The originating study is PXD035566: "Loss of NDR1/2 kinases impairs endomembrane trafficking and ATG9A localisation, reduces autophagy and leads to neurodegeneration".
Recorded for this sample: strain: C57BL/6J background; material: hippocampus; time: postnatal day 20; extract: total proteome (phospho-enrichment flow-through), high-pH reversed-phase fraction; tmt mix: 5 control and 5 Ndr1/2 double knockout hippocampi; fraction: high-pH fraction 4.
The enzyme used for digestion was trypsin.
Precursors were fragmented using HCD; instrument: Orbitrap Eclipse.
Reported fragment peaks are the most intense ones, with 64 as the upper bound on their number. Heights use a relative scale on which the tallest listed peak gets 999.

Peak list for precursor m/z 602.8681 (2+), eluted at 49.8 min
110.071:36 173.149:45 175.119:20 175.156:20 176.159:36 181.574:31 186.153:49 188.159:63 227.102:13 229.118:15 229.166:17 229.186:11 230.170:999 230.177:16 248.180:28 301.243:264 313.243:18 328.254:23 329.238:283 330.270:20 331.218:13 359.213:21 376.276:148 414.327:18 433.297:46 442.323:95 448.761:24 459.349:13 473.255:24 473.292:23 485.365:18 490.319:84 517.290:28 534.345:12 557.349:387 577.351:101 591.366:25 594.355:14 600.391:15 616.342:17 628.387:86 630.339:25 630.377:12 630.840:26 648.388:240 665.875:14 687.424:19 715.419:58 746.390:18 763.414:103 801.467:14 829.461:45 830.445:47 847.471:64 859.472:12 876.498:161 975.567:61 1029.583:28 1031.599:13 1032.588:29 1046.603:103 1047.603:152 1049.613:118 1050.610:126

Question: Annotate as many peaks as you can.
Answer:
376.276 y1+ +K(+229.16)
490.319 y2+ +N
577.351 y3+ +S
648.388 y4+ +A
763.414 y5+ +D
876.498 y6+ +L
329.238 b1+ +(+229.16)-V
442.323 b2+ +L
557.349 b3+ +D
628.387 b4+ +A
715.419 b5+ +S
829.461 b6+ +N
473.292 y2-NH3+
630.377 y4-H2O+
746.390 y5-NH3+
859.472 y6-NH3+
301.243 a1+
414.327 a2+
600.391 a4+
687.424 a5+
801.467 a6+
594.355 prec-NH3++
229.118 internal LD
230.170 whole tag

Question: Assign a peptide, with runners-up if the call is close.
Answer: (+229.16)-VLDASNK(+229.16) [99%]